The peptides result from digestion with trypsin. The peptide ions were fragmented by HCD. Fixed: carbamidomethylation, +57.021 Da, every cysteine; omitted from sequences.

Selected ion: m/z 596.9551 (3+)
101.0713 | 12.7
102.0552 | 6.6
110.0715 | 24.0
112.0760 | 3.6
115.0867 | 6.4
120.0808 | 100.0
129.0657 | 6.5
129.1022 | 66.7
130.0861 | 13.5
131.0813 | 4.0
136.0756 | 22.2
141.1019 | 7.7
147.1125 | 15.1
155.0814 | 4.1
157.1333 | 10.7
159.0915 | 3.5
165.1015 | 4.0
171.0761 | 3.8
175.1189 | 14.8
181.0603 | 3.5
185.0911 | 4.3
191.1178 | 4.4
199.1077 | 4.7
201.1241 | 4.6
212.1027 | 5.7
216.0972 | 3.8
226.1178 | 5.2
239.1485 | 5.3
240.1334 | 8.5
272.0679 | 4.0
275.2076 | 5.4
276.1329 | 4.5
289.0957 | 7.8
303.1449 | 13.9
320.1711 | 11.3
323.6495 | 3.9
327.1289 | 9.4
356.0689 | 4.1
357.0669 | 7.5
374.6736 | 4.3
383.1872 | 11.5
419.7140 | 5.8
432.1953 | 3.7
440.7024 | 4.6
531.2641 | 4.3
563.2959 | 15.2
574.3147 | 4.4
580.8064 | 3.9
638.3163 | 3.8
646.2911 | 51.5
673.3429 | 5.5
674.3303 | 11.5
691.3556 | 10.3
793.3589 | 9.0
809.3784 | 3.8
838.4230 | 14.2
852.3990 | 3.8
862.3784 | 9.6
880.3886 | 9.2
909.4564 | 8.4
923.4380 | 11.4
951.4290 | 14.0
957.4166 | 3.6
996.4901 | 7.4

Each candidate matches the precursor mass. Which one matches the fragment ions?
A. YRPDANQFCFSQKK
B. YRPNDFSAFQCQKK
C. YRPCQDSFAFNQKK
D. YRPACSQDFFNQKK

B fits best. Looking at matched b and y ions, we get 3 for A, 16 for B, 3 for C and 4 for D.

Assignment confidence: 99%
Assignments:
101.07: Imm-Q
120.08: Imm-F
129.10: y1-H2O
130.09: y1-NH3
136.08: Imm-Y
147.11: y1
212.10: int(PN)
275.21: y2
276.13: int(FQ)
289.10: int(QC)
303.14: b2-NH3
320.17: b2
323.65: b5 2+
327.13: int(PND)
419.71: y6 2+
440.70: b7 2+
531.26: b4
563.30: y4
646.29: b5
674.33: y5-NH3
691.36: y5
793.36: b6
838.42: y6
852.40: a7
862.38: b7-H2O
880.39: b7
909.46: y7
923.44: a8
951.43: b8
996.49: y8